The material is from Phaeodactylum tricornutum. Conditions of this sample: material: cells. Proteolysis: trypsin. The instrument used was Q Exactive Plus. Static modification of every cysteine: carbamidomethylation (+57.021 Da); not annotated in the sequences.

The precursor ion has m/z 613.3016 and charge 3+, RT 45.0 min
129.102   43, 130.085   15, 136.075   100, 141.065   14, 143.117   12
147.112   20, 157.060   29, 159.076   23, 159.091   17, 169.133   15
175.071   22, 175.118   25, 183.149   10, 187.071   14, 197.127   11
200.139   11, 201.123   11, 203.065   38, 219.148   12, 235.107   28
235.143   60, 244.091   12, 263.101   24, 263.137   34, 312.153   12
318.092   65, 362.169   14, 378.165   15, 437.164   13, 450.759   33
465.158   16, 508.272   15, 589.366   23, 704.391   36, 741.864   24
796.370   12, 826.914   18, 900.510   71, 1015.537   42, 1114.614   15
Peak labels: {"imm Y": 136.075, "y1": 175.118, "a2": 183.149}
ID: IPDTNFNLQGSYQQGR
Estimated probability: 60%
Next best: AERFAWRSESEQVSR, 10%